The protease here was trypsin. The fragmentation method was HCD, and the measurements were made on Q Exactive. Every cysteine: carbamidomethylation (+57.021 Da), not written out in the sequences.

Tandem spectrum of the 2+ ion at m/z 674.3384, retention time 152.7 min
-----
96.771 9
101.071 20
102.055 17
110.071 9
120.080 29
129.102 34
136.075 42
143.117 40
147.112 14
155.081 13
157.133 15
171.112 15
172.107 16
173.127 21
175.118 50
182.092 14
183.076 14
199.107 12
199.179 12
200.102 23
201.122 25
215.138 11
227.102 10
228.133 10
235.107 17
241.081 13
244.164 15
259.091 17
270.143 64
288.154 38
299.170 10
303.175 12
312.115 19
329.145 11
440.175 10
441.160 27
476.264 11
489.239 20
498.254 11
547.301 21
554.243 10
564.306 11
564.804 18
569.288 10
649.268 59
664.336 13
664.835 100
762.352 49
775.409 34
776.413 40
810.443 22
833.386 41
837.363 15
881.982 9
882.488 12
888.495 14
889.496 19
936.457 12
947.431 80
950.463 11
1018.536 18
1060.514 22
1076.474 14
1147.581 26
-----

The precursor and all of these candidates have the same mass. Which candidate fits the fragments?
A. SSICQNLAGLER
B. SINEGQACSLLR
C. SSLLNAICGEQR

SSLLNAICGEQR (C). Matched b and y ion counts: 3 for A, 2 for B and 9 for C.

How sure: 99%
Fragment annotation:
imm. Q	101.071
imm. E	102.055
y1	175.118
b3-H2O	270.143
b3	288.154
int(LNA)	299.170
y2	303.175
y4	489.239
b5-NH3	498.254
b6-NH3	569.288
y5	649.268
y6	762.352
y7	833.386
y8	947.431
y9	1060.514